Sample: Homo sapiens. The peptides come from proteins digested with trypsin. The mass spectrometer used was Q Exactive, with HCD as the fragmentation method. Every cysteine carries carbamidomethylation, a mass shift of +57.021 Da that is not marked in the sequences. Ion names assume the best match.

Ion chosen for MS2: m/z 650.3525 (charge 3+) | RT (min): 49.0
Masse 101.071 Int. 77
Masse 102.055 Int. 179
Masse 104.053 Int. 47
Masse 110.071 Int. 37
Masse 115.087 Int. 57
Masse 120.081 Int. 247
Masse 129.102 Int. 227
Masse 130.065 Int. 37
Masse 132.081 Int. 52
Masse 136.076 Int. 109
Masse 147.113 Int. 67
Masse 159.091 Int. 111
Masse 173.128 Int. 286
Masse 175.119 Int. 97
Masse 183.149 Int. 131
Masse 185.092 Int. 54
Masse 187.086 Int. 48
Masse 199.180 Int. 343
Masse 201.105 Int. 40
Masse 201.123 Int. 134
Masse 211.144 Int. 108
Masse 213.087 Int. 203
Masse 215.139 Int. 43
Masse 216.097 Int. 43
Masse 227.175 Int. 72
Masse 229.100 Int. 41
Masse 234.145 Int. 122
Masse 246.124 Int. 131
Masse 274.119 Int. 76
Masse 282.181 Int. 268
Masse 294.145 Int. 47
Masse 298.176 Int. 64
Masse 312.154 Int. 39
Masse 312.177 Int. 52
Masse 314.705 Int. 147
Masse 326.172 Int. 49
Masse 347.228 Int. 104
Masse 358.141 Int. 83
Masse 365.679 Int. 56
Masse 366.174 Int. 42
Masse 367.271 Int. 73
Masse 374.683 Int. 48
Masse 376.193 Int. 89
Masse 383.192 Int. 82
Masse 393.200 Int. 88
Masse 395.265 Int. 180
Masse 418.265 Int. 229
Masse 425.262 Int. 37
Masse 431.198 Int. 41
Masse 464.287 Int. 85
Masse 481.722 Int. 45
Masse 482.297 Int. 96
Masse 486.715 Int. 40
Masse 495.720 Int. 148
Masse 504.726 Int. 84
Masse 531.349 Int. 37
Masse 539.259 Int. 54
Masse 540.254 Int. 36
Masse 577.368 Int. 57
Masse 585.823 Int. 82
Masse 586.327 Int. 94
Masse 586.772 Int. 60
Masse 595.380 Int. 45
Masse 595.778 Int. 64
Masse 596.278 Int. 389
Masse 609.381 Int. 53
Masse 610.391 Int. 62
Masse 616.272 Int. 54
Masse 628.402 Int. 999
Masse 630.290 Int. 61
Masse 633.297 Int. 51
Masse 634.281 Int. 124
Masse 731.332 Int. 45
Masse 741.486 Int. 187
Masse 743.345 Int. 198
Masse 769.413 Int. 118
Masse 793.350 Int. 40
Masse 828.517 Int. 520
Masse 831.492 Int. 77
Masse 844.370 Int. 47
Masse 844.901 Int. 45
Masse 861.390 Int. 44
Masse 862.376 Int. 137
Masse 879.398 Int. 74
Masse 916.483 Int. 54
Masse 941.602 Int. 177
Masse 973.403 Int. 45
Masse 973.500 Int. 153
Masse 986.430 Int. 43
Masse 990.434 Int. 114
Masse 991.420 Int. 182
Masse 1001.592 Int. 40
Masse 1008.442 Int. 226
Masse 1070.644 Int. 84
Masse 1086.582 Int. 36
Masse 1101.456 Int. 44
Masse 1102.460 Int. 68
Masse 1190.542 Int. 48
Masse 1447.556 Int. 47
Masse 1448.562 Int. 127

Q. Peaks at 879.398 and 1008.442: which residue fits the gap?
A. Here the gap is 129.044, a match for glutamate (E) with its residue mass of 129.043.

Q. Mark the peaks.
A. {"147.113": "y1 +K", "234.145": "y2 +S", "347.228": "y3 +L", "418.265": "y4 +A", "531.349": "y5 +I", "628.402": "y6 +P", "314.705": "y6++", "741.486": "y7 +L", "828.517": "y8 +S", "941.602": "y9 +I", "1070.644": "y10 +E", "216.097": "b2 +QS", "374.683": "b7++", "879.398": "b8 +M", "1008.442": "b9 +E", "504.726": "b9++", "129.102": "y1-H2O", "201.123": "y4-NH3++", "610.391": "y6-H2O", "633.297": "b6-H2O", "634.281": "b6-NH3", "731.332": "b7-NH3", "365.679": "b7-H2O++", "366.174": "b7-NH3++", "861.390": "b8-H2O", "862.376": "b8-NH3", "431.198": "b8-H2O++", "990.434": "b9-H2O", "991.420": "b9-NH3", "495.720": "b9-H2O++", "1190.542": "b11-H2O", "595.778": "b11-H2O++", "101.071": "a1", "183.149": "LP-CO internal", "185.092": "SP internal", "201.105": "PM-CO internal", "211.144": "LP internal", "229.100": "PM internal", "282.181": "PIA internal", "298.176": "SLP internal", "358.141": "PME internal", "395.265": "LPIA internal", "482.297": "PIALS internal", "102.055": "immonium E", "104.053": "immonium M", "136.076": "immonium Y"}

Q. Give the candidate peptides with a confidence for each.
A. QSYKGSPMEISLPIALSK
Conf.: secure
Alternative assignments: none in contention

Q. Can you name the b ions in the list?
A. b2, b7, b8 and b9.